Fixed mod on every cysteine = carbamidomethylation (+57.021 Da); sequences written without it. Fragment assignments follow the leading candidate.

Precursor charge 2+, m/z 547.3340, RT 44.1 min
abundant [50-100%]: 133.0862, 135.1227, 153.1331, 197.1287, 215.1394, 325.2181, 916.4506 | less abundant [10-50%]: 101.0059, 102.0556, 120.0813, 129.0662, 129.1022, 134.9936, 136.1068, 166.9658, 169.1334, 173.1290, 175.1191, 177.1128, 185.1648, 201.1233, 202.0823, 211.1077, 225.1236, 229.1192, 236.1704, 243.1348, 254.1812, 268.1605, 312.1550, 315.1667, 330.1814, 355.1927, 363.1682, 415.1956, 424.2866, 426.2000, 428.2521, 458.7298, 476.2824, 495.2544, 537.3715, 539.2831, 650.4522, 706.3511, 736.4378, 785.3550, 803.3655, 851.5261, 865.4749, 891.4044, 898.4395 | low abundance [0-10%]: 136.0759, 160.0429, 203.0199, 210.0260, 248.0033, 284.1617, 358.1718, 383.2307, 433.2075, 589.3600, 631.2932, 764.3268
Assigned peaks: 102.0556 a1, 135.1227 y1-H2O, 136.1068 y1-NH3, 153.1331 y1, 215.1394 a2, 225.1236 b2-H2O, 236.1704 y2-H2O, 243.1348 b2, 254.1812 y2, 312.1550 b3-H2O, 315.1667 internal-ISN, 325.2181 y3, 424.2866 y4, 426.2000 b4-H2O, 428.2521 internal-ISNL, 537.3715 y5, 539.2831 b5-H2O, 650.4522 y6, 851.5261 y8
Best candidate: EISNLLVATK[+6.0201]
Assignment confidence: 99%
Alternative assignments: none in contention
Modifications: a heavy SILAC label on K10
Share of listed intensity explained: 39%
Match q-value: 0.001
Source protein: Tyrosine-protein kinase JAK1 (Jak1, P52332)
Measured neutral mass: 1092.653 Da
Order not fixed by the main ion series: E1-I2, S3-N4

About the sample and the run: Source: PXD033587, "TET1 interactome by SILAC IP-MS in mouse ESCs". Material from Mus musculus was analysed. Sample conditions: material: embryonic stem cells; silac mix: Tet1 FLAG IP (light) vs empty vector IP (heavy). enzyme=trypsin. Peptides were fragmented with HCD and the spectra were recorded on LTQ Orbitrap Velos.